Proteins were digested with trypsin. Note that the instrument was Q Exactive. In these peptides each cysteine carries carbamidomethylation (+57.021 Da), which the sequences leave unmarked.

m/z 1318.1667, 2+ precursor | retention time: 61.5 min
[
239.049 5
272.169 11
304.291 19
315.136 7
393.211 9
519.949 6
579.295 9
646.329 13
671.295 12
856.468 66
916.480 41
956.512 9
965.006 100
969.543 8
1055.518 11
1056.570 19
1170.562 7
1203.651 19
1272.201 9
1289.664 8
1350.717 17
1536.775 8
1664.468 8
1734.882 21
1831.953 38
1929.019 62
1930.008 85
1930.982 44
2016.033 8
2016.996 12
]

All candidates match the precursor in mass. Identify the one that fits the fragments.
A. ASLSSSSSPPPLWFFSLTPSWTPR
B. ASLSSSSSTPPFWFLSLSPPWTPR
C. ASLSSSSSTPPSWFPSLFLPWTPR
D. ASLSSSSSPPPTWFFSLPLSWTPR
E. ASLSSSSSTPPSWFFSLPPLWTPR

ASLSSSSSPPPTWFFSLPLSWTPR (D). For the b and y ions, the match counts are 8 for A, 4 for B, 4 for C, 14 for D and 4 for E.

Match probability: 99%
Labelled peaks: {"y2 +PR": 272.169, "y5 +SWT": 646.329, "y7 +PL": 856.468, "y8 +L": 969.543, "y9 +S": 1056.570, "y10 +F": 1203.651, "y11 +F": 1350.717, "y12 +W": 1536.775, "y14 +PT": 1734.882, "y15 +P": 1831.953, "y15^2": 916.480, "y16 +P": 1929.019, "y16^2": 965.006, "y17 +S": 2016.033, "internal PPPT": 393.211, "internal PPPTW": 579.295, "y16 13C": 1930.008}